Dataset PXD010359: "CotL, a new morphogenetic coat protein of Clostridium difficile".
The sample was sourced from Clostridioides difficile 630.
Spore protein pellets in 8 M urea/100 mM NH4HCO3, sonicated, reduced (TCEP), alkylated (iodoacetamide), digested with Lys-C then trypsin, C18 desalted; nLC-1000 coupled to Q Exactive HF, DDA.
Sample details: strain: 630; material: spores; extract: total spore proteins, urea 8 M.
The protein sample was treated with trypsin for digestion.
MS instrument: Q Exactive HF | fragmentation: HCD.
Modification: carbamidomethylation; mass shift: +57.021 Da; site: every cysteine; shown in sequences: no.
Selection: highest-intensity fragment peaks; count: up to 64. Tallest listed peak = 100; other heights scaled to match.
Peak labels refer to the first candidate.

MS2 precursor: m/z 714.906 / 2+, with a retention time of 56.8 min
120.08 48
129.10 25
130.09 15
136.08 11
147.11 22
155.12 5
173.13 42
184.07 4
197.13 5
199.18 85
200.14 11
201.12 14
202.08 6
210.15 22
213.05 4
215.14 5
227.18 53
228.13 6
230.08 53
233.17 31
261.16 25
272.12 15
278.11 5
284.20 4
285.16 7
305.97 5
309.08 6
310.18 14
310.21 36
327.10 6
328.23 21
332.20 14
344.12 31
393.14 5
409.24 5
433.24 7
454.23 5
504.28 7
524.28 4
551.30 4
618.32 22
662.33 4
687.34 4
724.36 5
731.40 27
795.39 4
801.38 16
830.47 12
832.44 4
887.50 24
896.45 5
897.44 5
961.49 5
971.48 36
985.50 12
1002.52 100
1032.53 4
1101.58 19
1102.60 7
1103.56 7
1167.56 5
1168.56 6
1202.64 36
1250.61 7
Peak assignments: y1 +K = 147.11 | y4 +SQA = 433.24 | y5 +A = 504.28 | y6 +N = 618.32 | y7 +I = 731.40 | y8 +V = 830.47 | y9 +G = 887.50 | y10 +N[+0.9840] = 1002.52 | y11 +V = 1101.58 | y11(2+) = 551.30 | y12 +T = 1202.64 | b2 +II = 227.18 | b3 +T = 328.23 | y1-H2O = 129.10 | y1-NH3 = 130.09 | y2-H2O = 200.14 | y2-NH3 = 201.12 | y10-NH3 = 985.50 | b3-H2O = 310.21 | a2 = 199.18 | internal IT-H2O = 197.13 | internal IT = 215.14 | internal IN = 228.13 | internal VN[+0.9840]G = 272.12
Peptide matches: {"IITVN[+0.9840]GVINASQAK": "confident"}
PTMs: deamidation on N5 | Molecular formula: C62H109N17O21 | Calculated monoisotopic mass: 1427.7984 Da | Source protein: Nitrite and sulfite reductase subunit (CD630_17960, Q187A4) | Protein positions: 30-43 | Residues whose order the peaks leave open: S11-A13